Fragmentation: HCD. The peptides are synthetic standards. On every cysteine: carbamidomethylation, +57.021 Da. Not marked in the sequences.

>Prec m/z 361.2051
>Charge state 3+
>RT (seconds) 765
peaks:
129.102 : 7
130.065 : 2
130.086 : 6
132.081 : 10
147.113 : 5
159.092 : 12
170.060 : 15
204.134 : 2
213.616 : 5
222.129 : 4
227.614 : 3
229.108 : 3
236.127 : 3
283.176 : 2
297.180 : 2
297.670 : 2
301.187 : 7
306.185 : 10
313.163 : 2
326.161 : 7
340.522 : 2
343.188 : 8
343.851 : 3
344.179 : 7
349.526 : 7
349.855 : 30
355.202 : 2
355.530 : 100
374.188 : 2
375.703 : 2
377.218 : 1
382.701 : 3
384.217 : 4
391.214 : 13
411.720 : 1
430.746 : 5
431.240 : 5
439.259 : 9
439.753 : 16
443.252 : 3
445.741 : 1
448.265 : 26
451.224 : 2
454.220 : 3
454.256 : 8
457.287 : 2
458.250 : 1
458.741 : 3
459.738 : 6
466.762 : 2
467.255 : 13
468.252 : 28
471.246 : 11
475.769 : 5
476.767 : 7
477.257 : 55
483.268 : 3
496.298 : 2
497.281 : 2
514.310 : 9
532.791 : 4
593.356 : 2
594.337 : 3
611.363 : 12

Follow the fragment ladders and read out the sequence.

A precursor at m/z 361.2051 with charge 3+ means a neutral mass of 1080.593 Da.

y-ion ladder, read starting at the C-terminus, from H2O plus a proton (19.018):
y1 147.113: +128.095 = K
y2 204.134: +57.021 = G
y3 301.187: +97.053 = P
y4 457.287: +156.100 = R
y5 514.310: +57.023 = G
y6 611.363: +97.053 = P
From the final y ion to the full peptide (MH+): 470.24 = a gap that this step does not resolve

The b ladder begins at 1.007 (a proton) and is read from the N-terminus:
b2 343.188: +342.181 = a gap, perhaps R + W
b3 471.246: +128.058 = Q

These singly charged ions give only part of the sequence: <gap 342.181>QPGRPGK.

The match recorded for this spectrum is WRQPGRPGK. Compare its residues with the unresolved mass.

The gap of 342.181 is WR, calculated 342.180.
Peptide mass: 1080.594 Da (calculated).

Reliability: secure, 99%
Explained peaks: 147.11 y1, 204.13 y2, 301.19 y3, 457.29 y4, 514.31 y5, 611.36 y6, 306.19 y6^2+, 448.27 y8^2+, 343.19 b2, 471.25 b3, 236.13 b3^2+, 313.16 b5^2+, 391.21 b6^2+, 468.25 b8^2+, 129.10 y1-H2O, 130.09 y1-NH3, 283.18 y3-H2O, 497.28 y5-NH3, 594.34 y6-NH3, 297.67 y6-NH3^2+, 439.75 y8-NH3^2+, 326.16 b2-NH3, 454.22 b3-NH3, 227.61 b3-NH3^2+, 382.70 b6-NH3^2+, 459.74 b8-NH3^2+, 443.25 a3, 355.20 parent-H2O^3+, 355.53 parent-NH3^3+, 159.09 immonium W